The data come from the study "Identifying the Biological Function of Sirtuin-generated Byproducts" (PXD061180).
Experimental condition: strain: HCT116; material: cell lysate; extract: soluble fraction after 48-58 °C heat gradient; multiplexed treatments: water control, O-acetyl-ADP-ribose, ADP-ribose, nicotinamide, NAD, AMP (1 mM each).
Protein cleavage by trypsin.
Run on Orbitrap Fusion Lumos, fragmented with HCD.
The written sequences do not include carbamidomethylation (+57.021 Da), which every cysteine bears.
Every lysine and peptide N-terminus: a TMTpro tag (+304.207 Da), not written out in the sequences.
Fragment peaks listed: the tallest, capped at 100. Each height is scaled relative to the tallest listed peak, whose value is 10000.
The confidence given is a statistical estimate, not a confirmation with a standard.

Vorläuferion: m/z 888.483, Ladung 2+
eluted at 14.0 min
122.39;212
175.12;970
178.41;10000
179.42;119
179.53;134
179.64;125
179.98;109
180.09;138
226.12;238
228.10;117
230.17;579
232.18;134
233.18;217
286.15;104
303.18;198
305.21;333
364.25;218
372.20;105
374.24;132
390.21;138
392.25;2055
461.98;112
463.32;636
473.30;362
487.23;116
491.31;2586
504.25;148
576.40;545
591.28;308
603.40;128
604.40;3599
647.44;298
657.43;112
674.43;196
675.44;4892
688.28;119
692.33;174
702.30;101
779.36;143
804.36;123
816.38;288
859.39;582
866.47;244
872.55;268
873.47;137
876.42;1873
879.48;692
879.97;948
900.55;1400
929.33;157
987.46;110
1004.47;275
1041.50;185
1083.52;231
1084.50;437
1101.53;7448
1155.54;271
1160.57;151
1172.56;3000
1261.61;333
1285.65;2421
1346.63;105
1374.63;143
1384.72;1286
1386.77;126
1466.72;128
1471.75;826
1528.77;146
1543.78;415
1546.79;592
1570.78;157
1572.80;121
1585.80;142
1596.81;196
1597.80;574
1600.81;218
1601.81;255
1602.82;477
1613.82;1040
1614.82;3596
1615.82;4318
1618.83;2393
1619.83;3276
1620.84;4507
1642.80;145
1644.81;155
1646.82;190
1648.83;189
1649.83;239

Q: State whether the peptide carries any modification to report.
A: No, there is none to report.

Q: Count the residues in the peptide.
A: The peptide has 14 residues.

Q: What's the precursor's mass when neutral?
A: Applying (m/z − 1.00728) × 2 yields 1774.951 Da.

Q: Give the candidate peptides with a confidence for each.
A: SVLAPQPSTSNSQR [confident, 99%]

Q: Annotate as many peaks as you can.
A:
175.12  y1
226.12  internal-PQ
286.15  y2-NH3
303.18  y2
305.21  cleaved tag
364.25  a1
372.20  y3-H2O
390.21  y3
392.25  b1
463.32  a2
473.30  b2-H2O
487.23  y4-NH3
491.31  b2
504.25  y4
576.40  a3
591.28  y5
604.40  b3
647.44  a4
657.43  b4-H2O
675.44  b4
692.33  y6
779.36  y7
859.39  y8-NH3
872.55  a6
876.42  y8
879.48  precursor-H2O^2
879.97  precursor-NH3^2
900.55  b6
1004.47  y9
1083.52  y10-H2O
1084.50  y10-NH3
1101.53  y10
1155.54  y11-NH3
1172.56  y11
1285.65  y12
1384.72  y13

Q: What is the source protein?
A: Proline/serine-rich coiled-coil protein 1 (PSRC1, Q6PGN9), residues 249 to 262.

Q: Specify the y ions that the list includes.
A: y1, y2, y3, y4, y5, y6, y7, y8, y9, y10, y11, y12 and y13.

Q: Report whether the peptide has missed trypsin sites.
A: There are none.